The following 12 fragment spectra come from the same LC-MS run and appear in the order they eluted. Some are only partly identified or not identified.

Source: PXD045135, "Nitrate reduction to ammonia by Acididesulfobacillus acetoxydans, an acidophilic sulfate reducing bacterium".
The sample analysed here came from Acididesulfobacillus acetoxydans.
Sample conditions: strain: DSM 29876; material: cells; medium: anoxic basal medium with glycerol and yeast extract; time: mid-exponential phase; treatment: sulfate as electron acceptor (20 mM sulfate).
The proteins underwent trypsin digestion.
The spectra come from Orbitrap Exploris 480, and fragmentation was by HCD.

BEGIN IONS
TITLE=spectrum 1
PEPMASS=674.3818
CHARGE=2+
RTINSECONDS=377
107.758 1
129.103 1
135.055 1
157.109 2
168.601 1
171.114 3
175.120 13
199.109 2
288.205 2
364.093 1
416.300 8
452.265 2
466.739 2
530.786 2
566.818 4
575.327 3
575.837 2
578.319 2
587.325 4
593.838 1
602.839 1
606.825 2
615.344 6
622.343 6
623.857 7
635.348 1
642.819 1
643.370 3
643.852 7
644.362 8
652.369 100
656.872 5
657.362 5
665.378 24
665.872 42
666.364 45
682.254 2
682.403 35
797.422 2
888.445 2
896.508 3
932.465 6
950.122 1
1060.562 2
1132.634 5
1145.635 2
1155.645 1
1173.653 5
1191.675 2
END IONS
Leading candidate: TPPRVDHEKIR
How sure: 0.99
Interpreted peaks: 157.11 [y1-H2O], 171.11 [a2], 175.12 [y1], 199.11 [b2], 288.21 [y2], 416.30 [y3], 452.27 [b4], 466.74 [b8++], 530.79 [b9++], 566.82 [y9-NH3++], 575.33 [y9++], 578.32 [b10-H2O++], 587.33 [b10++], 615.34 [y10-NH3++], 623.86 [y10++], 665.38 [p-H2O++], 665.87 [p-NH3++], 666.36 [b6], 682.40 [y5], 797.42 [y6], 896.51 [y7], 932.47 [b8], 1060.56 [b9], 1132.63 [y9-NH3], 1155.65 [b10-H2O], 1173.65 [b10]

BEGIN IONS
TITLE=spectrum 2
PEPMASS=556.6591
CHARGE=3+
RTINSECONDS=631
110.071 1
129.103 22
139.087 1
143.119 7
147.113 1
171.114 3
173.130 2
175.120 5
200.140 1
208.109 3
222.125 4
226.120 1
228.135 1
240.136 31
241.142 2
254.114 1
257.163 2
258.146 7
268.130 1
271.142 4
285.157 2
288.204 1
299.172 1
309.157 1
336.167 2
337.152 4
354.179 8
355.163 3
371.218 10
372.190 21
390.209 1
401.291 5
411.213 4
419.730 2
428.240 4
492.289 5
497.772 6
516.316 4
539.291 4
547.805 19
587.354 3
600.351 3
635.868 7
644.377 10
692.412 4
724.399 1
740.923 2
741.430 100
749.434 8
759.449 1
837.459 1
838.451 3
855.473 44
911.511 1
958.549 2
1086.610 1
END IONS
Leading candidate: AVNLALQAQKEQARK
How sure: 0.99
Interpreted peaks: 129.10 [y1-H2O], 143.12 [a2], 147.11 [y1], 171.11 [b2], 257.16 [a3], 268.13 [b3-NH3], 285.16 [b3], 299.17 [internal NLA], 600.35 [y10++], 635.87 [y11++], 692.41 [y12++], 740.92 [y13-NH3++], 749.43 [y13++], 759.45 [y6], 958.55 [y8], 1086.61 [y9]

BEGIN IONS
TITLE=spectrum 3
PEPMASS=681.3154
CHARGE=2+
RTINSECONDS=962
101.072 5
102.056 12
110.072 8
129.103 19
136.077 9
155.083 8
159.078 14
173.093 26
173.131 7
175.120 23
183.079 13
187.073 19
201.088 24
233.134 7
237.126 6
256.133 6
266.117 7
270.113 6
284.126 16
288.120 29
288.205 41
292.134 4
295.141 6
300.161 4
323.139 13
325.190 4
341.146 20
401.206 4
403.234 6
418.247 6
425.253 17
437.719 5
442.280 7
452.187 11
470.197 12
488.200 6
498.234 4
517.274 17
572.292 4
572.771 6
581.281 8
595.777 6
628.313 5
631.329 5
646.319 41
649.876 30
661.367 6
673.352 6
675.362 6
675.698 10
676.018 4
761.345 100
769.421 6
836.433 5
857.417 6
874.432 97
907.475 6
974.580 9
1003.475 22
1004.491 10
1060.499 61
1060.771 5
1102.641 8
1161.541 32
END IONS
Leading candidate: EATGELDENDLR
How sure: 0.99
Interpreted peaks: 102.06 [a1], 159.08 [internal TG], 173.09 [a2], 175.12 [y1], 183.08 [b2-H2O], 187.07 [internal GE], 201.09 [b2], 284.13 [b3-H2O], 288.12 [internal TGE], 288.21 [y2], 341.15 [b4-H2O], 401.21 [internal TGEL], 403.23 [y3], 437.72 [y7++], 470.20 [b5-H2O], 488.20 [b5], 517.27 [y4], 581.28 [y10++], 628.31 [y5-H2O], 646.32 [y5], 761.35 [y6], 874.43 [y7], 1003.48 [y8], 1060.50 [y9], 1161.54 [y10]

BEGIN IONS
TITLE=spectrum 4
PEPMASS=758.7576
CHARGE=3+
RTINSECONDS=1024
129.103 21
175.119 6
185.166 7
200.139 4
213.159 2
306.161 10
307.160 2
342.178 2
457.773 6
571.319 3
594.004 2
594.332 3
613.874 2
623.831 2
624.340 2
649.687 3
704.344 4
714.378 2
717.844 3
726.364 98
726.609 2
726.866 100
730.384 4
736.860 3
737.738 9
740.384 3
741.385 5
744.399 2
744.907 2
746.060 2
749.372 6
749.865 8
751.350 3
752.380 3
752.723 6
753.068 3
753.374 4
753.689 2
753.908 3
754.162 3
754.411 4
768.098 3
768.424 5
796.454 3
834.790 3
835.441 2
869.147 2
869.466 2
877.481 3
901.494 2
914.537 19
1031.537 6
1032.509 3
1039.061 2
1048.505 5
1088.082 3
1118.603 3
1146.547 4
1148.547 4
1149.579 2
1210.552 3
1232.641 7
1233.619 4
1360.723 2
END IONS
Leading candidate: VLDAGYRTGDLAKPGDKVLGTK
How sure: 0.60
Interpreted peaks: 129.10 [y1-H2O], 185.17 [a2], 213.16 [b2], 457.77 [y9++], 613.87 [y12++], 753.07 [p-NH3+++], 901.49 [y17-NH3++], 914.54 [y9], 1031.54 [y20++], 1048.51 [b10], 1088.08 [y21++], 1232.64 [b12], 1360.72 [b13]

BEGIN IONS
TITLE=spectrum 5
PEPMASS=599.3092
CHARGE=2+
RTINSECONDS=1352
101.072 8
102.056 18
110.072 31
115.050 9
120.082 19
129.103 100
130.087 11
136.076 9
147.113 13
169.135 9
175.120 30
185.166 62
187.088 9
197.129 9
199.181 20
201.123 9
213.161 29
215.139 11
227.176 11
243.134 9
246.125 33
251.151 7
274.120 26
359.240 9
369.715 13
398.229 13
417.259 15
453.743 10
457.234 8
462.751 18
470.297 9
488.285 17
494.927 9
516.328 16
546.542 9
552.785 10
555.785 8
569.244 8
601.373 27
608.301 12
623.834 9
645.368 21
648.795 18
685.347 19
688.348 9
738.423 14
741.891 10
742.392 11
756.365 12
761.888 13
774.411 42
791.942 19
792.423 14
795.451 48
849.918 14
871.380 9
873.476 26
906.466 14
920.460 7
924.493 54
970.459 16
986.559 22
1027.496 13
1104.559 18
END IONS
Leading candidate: SWEGHLEALR
How sure: 0.99
Interpreted peaks: 102.06 [imm. E], 110.07 [imm. H], 175.12 [y1], 246.13 [a2], 274.12 [b2], 359.24 [y3], 369.72 [y6++], 398.23 [y7++], 453.74 [y8-H2O++], 462.75 [y8++], 488.29 [y4], 601.37 [y5], 738.42 [y6], 795.45 [y7], 924.49 [y8]

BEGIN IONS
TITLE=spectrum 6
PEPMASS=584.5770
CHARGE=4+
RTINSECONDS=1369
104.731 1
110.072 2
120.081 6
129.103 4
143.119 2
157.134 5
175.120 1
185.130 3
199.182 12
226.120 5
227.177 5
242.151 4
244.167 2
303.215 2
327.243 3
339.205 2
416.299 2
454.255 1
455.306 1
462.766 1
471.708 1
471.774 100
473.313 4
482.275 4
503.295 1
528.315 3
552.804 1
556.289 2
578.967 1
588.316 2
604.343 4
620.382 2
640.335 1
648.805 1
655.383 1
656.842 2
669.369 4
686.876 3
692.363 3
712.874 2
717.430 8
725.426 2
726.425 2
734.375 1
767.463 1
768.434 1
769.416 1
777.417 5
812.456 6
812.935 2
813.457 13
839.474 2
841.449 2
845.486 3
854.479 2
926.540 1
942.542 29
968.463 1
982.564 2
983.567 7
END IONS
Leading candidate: QRAEALIGIAHPDFREDLRK
How sure: 0.90
Interpreted peaks: 110.07 [imm. H], 120.08 [imm. F], 129.10 [y1-H2O], 303.22 [y2], 416.30 [y3], 482.28 [y7++], 503.30 [b10-H2O++], 556.29 [b5], 588.32 [y9++], 656.84 [y10++], 669.37 [b6], 686.88 [b13++], 692.36 [y11++], 777.42 [y13++], 839.47 [b8]
Another precursor seems to contribute: ALGISAEAPLPK [z=2] - 185.13 [b2], 242.15 [b3], 244.17 [y2], 725.43 [y7], 812.46 [y8], 982.56 [y10]

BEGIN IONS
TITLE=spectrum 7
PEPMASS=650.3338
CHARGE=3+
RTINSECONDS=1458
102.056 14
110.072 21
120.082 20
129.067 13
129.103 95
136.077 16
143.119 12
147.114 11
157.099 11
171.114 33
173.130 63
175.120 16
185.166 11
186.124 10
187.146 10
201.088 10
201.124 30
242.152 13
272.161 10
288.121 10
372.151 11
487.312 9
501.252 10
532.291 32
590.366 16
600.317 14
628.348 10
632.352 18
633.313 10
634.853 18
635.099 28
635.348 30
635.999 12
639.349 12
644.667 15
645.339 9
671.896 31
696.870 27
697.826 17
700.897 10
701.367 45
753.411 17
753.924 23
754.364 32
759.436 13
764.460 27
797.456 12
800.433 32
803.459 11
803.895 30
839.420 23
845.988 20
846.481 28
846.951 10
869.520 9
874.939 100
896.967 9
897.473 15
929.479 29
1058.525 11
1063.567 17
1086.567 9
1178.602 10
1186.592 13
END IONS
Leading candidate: TVAAVLENYQEEDGRVR
How sure: 0.90
Interpreted peaks: 102.06 [imm. E], 136.08 [imm. Y], 173.13 [a2], 175.12 [y1], 201.12 [b2], 242.15 [internal VAA], 272.16 [b3], 487.31 [y4], 644.67 [p-NH3+++], 697.83 [y11++], 754.36 [y12++], 803.90 [y13++], 839.42 [y14++], 874.94 [y15++]

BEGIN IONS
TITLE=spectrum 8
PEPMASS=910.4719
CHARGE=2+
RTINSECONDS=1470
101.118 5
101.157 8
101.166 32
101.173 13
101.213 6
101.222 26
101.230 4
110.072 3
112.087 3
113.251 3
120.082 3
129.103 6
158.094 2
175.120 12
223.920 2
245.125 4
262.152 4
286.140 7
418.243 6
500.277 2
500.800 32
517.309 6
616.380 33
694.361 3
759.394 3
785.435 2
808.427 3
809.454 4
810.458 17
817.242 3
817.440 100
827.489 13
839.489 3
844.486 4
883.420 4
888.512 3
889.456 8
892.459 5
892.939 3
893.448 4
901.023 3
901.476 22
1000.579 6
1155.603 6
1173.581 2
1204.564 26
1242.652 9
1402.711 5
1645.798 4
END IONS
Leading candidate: ADVFQSGDRIDVVGVSR
How sure: 0.99
Interpreted peaks: 112.09 [imm. R-NH3], 120.08 [imm. F], 158.09 [y1-NH3], 175.12 [y1], 245.13 [y2-NH3], 262.15 [y2], 286.14 [b3], 418.24 [y4], 500.28 [y5-NH3], 500.80 [y9++], 517.31 [y5], 616.38 [y6], 694.36 [y13++], 759.39 [y14-NH3++], 808.43 [y15-H2O++], 817.44 [y15++], 844.49 [y8], 901.48 [p-H2O++], 1000.58 [y9], 1155.60 [y11-NH3], 1204.56 [b11], 1242.65 [y12-NH3], 1402.71 [b13], 1645.80 [b16]

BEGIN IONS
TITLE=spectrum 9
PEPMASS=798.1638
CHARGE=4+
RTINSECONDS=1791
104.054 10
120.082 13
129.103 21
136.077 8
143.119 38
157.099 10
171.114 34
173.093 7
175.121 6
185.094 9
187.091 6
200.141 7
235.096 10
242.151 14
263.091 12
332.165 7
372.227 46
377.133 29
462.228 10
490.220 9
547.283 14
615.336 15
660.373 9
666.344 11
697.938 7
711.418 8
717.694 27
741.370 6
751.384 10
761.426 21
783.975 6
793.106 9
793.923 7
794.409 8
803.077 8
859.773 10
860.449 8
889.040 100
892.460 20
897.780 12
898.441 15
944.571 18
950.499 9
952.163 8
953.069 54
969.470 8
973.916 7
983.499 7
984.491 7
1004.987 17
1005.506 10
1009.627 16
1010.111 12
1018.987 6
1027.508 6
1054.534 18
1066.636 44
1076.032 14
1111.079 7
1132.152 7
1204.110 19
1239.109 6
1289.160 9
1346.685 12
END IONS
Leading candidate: AVATGVNGIDAIVAGHTHALFGQHTYTDPAGK
How sure: 0.90
Interpreted peaks: 120.08 [imm. F], 129.10 [y1-H2O], 136.08 [imm. Y], 143.12 [a2], 171.11 [b2], 242.15 [b3], 372.23 [y4], 803.08 [y23+++], 859.77 [y25+++], 897.78 [y26+++], 969.47 [y18++], 983.50 [y29+++], 1004.99 [y19++], 1054.53 [y20++], 1111.08 [y21++], 1204.11 [y23++], 1289.16 [y25++]

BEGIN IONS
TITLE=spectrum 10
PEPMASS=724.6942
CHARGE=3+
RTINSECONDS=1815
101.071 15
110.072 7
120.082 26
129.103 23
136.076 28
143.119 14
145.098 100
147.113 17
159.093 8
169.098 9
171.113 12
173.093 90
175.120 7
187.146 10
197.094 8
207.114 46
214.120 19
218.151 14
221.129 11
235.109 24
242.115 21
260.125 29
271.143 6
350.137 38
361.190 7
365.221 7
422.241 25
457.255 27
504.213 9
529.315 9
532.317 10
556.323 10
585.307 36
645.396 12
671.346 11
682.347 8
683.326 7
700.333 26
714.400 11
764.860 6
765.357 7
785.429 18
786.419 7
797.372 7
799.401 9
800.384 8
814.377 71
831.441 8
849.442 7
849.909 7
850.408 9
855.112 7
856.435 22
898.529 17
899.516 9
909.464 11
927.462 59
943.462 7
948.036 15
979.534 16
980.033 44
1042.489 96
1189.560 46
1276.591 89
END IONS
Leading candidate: VNGVISMGGMGAELGQDVPQGR
How sure: 0.90
Interpreted peaks: 101.07 [imm. Q], 175.12 [y1], 197.09 [b2-NH3], 214.12 [b2], 271.14 [b3], 457.26 [y4], 556.32 [y5], 585.31 [y11++], 671.35 [y6], 799.40 [y7], 856.44 [y8]
Another precursor seems to contribute: TASFDLNDYGFAK [z=2] - 147.11 [y1], 173.09 [b2], 218.15 [y2], 260.13 [b3], 365.22 [y3], 422.24 [y4], 700.33 [y6], 814.38 [y7], 927.46 [y8], 1042.49 [y9], 1189.56 [y10], 1276.59 [y11]

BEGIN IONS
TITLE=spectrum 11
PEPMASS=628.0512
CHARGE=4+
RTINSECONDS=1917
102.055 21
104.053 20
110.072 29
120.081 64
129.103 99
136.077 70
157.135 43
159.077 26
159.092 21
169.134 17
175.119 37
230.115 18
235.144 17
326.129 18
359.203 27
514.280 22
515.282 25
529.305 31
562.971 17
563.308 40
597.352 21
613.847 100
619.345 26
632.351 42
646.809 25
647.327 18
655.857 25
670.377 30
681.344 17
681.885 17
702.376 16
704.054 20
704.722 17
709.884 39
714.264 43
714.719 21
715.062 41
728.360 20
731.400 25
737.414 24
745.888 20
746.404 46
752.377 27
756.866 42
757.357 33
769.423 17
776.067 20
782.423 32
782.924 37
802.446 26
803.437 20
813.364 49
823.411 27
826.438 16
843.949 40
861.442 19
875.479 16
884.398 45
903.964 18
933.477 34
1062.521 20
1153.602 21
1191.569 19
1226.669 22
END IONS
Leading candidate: AHNFDEVALGYTEEMAVEEAKR
How sure: 0.90
Interpreted peaks: 102.06 [imm. E], 104.05 [imm. M], 110.07 [imm. H], 120.08 [imm. F], 136.08 [imm. Y], 175.12 [y1], 646.81 [y11++], 731.40 [y6], 756.87 [y13++], 802.45 [y7], 813.36 [b7], 884.40 [b8], 933.48 [y8], 1062.52 [y9], 1191.57 [y10]

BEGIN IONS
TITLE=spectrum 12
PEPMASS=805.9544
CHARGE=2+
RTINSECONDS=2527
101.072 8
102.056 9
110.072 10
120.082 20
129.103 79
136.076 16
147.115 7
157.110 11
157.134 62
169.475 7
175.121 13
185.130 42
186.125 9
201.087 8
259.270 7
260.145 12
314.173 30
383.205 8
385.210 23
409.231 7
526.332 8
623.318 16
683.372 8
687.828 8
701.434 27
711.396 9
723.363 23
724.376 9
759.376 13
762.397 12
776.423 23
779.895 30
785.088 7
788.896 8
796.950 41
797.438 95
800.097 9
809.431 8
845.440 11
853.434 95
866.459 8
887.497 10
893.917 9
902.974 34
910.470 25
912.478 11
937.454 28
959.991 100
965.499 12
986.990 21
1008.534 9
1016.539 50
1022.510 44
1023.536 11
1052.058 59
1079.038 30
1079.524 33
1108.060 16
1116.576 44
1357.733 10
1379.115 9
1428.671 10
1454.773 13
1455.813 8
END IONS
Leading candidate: RPELVEADIIVSGGR
How sure: 0.99
Interpreted peaks: 102.06 [imm. E], 157.11 [y1-H2O], 175.12 [y1], 383.21 [b3], 701.43 [y7], 796.95 [p-H2O++], 797.44 [p-NH3++], 887.50 [y9], 910.47 [b8], 1016.54 [y10], 1023.54 [b9], 1357.73 [y13], 1454.77 [y14]